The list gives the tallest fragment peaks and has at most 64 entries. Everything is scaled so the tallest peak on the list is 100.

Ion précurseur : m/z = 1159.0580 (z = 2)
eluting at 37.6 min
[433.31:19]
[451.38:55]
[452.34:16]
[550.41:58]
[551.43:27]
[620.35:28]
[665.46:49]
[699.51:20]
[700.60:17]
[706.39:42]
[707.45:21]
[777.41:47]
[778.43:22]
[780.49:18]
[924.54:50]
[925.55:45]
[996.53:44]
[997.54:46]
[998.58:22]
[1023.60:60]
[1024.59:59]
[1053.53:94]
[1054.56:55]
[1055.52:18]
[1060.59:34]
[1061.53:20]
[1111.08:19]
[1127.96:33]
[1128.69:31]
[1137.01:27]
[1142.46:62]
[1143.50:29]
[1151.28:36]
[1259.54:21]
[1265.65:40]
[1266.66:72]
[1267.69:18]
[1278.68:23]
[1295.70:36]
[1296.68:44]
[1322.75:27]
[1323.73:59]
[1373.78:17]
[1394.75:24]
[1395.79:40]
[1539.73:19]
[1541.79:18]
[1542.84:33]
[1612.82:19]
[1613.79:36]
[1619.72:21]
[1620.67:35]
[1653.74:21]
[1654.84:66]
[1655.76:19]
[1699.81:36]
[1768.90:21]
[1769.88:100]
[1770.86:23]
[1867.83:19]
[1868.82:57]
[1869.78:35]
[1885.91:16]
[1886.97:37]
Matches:
#1 (tmtpro)-EADSSSDYVNMDFTK(tmtpro) [0.90]
Chemical formula: C87[13C]14H155N19[15N]4O36S
Theoretical neutral mass: 2316.1077 Da
Cleavages seen: 4 of 14
Protein match: Insulin receptor substrate 4 (IRS4, O14654)
Stretches of unproven order: E1-D3, S4-D7, Y8-D12, F13-T14
Assignments:
  433.31 y1-H2O
  451.38 y1
  452.34 y1 13C
  620.35 b3
  699.51 y3
  996.53 b7

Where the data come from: Sample species: Homo sapiens. enzyme=trypsin. The instrument was Orbitrap Fusion Lumos, and the fragmentation method was CID. Fragments were measured at unit resolution, so match them within 0.5 m/z.